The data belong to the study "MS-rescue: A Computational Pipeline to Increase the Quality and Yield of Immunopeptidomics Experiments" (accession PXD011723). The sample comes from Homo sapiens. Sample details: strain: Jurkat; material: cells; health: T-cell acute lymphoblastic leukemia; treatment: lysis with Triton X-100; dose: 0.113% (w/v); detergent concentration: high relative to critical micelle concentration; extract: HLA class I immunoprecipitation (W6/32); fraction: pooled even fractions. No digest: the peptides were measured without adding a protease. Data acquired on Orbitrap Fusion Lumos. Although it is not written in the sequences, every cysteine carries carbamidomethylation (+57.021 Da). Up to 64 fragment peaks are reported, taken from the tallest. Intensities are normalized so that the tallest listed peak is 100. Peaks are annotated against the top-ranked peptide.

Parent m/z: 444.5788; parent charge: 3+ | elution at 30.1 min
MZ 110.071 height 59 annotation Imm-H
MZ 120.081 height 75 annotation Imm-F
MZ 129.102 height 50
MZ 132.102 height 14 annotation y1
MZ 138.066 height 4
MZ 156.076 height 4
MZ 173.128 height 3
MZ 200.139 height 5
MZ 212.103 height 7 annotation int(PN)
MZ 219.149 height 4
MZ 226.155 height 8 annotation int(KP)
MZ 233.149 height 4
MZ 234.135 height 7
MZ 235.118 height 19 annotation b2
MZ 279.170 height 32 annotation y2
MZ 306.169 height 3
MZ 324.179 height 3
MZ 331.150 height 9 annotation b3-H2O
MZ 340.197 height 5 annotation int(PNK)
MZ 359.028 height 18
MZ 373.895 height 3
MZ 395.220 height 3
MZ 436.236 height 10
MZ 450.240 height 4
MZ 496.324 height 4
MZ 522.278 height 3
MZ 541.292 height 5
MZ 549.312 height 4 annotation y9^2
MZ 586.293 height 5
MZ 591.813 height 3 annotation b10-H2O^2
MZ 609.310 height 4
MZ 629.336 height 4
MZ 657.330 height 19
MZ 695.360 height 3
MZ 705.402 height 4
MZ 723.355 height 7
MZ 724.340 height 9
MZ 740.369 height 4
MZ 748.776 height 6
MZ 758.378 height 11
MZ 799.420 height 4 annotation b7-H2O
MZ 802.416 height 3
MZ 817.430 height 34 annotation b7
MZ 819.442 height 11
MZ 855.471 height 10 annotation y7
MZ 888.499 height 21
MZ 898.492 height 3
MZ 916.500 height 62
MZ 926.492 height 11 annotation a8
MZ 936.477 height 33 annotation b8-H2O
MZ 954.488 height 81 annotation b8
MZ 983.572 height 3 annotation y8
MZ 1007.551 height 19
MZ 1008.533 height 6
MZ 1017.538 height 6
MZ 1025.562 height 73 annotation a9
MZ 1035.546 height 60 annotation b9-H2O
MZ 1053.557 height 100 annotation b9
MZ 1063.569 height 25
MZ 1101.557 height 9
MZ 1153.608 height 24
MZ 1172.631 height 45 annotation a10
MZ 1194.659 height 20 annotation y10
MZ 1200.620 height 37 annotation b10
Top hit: HPNKPKDHVFL [0.99]
PTMs: none; Chemical formula: C62H94N18O15; Theoretical neutral mass: 1330.7146 Da; Precursor mass error: -0.0 ppm; Bond coverage: 8 of 10; Source protein: Jupiter microtubule associated homolog 2 (JPT2, Q9H910); Protein positions: 107-117; Measured neutral mass: 1330.715 Da; Order not shown by the fragments: P5-D7